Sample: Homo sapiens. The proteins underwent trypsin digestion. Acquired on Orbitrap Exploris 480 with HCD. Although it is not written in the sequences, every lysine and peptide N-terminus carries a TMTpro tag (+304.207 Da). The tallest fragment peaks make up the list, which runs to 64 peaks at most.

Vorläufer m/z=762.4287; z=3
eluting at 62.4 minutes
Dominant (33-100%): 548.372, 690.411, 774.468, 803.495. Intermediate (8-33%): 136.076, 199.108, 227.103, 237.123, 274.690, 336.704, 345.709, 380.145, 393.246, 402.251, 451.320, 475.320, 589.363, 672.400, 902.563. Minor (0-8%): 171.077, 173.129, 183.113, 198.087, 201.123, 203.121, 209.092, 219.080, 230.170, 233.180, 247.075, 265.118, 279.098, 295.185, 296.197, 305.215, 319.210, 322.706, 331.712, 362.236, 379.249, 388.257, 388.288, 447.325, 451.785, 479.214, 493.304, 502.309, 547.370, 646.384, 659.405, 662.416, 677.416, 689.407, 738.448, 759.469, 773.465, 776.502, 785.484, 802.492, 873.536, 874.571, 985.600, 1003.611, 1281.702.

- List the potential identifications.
  1. GINTLVTYDMVPEPK (very high, 99%)

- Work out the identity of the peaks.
  immonium Y 136.08, internal VT-CO 173.13, internal VT-H2O 183.11, internal PE-CO 199.11, internal VT 201.12, internal PE-H2O 209.09, internal DM-CO 219.08, internal PE 227.10, internal TY-CO 237.12, internal DM 247.08, internal TY 265.12, y2²⁺ 274.69, internal YD 279.10, cleaved tag 305.22, b1 362.24, internal TYD 380.15, a2 447.33, y1 451.32, b2 475.32, internal VTYD 479.21, y2 548.37, b3 589.36, y3-H2O 659.41, a4 662.42, b4-H2O 672.40, y3 677.42, b4 690.41, y4 774.47, b5-H2O 785.48, b5 803.50, y5 873.54, a6 874.57, b6 902.56, b7-H2O 985.60, b7 1003.61, b9 1281.70